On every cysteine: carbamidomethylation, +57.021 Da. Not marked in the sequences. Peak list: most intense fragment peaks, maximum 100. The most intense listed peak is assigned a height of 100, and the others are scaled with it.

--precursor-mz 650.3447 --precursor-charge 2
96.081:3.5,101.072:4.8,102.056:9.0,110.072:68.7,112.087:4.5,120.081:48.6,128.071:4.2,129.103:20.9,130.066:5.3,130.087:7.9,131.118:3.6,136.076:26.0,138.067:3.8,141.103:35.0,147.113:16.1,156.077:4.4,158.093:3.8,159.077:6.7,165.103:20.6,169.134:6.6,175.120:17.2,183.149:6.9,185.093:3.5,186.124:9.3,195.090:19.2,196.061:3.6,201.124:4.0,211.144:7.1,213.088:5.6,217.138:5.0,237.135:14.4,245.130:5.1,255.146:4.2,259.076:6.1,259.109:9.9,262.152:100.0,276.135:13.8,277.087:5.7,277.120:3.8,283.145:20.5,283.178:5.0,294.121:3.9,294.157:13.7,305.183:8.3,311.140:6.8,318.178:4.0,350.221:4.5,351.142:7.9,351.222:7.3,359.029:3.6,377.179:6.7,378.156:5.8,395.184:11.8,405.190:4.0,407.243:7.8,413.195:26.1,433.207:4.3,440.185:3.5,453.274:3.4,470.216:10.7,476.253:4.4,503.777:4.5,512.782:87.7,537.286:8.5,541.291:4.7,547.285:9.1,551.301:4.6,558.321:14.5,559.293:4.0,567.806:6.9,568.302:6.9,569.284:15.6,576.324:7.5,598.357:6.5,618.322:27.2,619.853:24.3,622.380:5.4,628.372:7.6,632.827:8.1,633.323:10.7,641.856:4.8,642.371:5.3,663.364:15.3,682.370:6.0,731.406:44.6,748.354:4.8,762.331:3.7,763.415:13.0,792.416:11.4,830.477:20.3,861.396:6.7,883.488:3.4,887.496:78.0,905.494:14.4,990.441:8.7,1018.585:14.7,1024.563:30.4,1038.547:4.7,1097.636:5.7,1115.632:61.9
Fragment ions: 262.152 y2 | 512.782 y10(2+) | 887.496 y9 | 110.072 immonium H | 120.081 immonium F | 731.406 y7 | 1024.563 y10 | 618.322 y6 | 413.195 b3 | 830.477 y8 | 195.090 internal HG | 175.120 y1 | 569.284 b5 | 905.494 b9-18 | 276.135 b2 | 294.157 internal HGV | 395.184 b3-18 | 470.216 b4 | 259.109 b2-17 | 547.285 y5 | 407.243 internal HGVI | 568.302 y11-17(2+) | 567.806 y11-18(2+) | 377.179 y3 | 682.370 b6 | 101.072 immonium Q | 1038.547 b10 | 541.291 a5 | 503.777 y10-18(2+) | 112.087 immonium R-17 | 476.253 y4 | 158.093 y1-17
Suggested sequence: FQHGVIAAVDSR (prob. 99%)
Modifications: none
Chemical formula: C57H90N18O17
Calculated mass: 1298.6731 Da
Intensity explained: 54%
Bond coverage: 10 of 11
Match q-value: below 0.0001
Source protein: Proteasome subunit beta type-8 (PSMB8, P28062)
Residues whose order the peaks leave open: F1-Q2
Probably co-isolated: YFEVEEADGNK, 2+, precursor 650.79. Ions: 147.113 y1 | 311.140 b2 | 318.178 y3 | 433.207 y4 | 440.185 b3 | 762.331 y7 | 861.396 y8 | 990.441 y9

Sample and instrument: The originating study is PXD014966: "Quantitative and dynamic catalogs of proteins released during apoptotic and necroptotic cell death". Biological source: Homo sapiens. The sample: time: 7 h; method: label-free. The protease here was trypsin. These are HCD spectra.